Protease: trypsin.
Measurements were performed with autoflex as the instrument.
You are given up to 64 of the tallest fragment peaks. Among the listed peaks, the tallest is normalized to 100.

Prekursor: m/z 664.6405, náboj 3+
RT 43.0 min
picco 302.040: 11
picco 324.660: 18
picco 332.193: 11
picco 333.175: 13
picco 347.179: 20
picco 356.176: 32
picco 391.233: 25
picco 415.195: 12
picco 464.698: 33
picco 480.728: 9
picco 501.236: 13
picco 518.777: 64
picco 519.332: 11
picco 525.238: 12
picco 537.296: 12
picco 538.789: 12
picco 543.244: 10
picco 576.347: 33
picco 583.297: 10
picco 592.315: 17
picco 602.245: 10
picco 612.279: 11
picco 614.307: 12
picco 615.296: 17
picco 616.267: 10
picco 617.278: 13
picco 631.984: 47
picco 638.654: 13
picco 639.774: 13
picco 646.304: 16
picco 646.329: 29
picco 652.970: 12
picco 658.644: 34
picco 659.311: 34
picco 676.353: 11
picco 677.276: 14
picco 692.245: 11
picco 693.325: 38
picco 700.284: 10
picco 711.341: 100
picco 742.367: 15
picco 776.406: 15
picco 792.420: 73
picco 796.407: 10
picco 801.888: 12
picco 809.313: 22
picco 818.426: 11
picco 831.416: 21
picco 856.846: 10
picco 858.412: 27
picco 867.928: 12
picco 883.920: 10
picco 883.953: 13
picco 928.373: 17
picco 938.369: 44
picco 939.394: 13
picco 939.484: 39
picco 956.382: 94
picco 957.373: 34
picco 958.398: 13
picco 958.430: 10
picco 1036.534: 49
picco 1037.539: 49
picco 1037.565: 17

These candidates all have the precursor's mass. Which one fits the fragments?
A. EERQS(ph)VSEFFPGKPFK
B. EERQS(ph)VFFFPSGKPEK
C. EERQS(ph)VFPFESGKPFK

C, sequence EERQS(ph)VFPFESGKPFK. Count of matched b and y ions: 7 for A, 7 for B and 13 for C.

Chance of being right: 99%
Marked peaks: 332.193 is y6^2 | 356.176 is b6-H3PO4^2 | 391.233 is y3 | 415.195 is b3 | 518.777 is y9^2 | 519.332 is y4 | 525.238 is b4-H2O | 543.244 is b4 | 576.347 is y5 | 583.297 is y10-H2O^2 | 592.315 is y10^2 | 612.279 is b5-H3PO4 | 631.984 is precursor-H3PO4^3 | 658.644 is precursor-H2O^3 | 676.353 is y12-H3PO4^2 | 692.245 is b5-H2O | 700.284 is b11-NH3^2 | 711.341 is b6-H3PO4 | 792.420 is y7 | 809.313 is b6 | 818.426 is y14-H3PO4^2 | 858.412 is b7-H3PO4 | 938.369 is b7-H2O | 939.484 is y8 | 956.382 is b7 | 1036.534 is y9 | 1037.539 is y9 isotope